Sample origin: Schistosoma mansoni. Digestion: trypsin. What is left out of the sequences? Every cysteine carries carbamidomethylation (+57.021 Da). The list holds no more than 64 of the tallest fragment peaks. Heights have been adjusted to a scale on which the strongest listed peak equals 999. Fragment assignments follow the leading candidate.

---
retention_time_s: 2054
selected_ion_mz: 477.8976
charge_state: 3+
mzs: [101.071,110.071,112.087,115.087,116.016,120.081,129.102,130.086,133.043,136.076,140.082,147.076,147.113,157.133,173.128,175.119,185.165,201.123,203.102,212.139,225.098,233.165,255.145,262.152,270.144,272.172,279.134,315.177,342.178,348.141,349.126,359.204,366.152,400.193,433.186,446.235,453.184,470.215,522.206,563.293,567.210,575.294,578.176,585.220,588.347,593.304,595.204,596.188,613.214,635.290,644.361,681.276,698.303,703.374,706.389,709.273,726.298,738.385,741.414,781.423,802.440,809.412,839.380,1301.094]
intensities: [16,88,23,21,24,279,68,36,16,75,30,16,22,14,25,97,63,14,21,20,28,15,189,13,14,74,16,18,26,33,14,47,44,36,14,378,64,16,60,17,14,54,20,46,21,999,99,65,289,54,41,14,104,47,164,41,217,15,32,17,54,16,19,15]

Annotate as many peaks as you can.
- imm. H, 110.071
- imm. R-NH3, 112.087
- imm. F, 120.081
- imm. C(cam), 133.043
- y(1), 175.119
- internal HS, 225.098
- y(2)-NH3, 255.145
- y(2), 272.172
- y(3)-NH3, 342.178
- b(3)-H2O, 348.141
- b(3)-NH3, 349.126
- y(3), 359.204
- b(3), 366.152
- y(4), 446.235
- b(4), 453.184
- y(5)-H2O, 575.294
- a(5), 585.220
- y(5), 593.304
- b(5)-H2O, 595.204
- b(5)-NH3, 596.188
- b(5), 613.214
- a(6), 698.303
- y(6), 706.389
- b(6)-NH3, 709.273
- b(6), 726.298
- y(7)-NH3, 802.440
- b(7), 839.380

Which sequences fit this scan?
NNHSCIIFSSPR [99%]

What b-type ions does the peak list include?
b3, b4, b5, b6 and b7.

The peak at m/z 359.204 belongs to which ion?
The ion at m/z 359.204 is y(3), corresponding to the last 3 residues (SPR), charge 1+.

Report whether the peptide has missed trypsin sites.
Zero.

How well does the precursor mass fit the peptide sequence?
-1.1 ppm, based on a calculated m/z of 477.8981.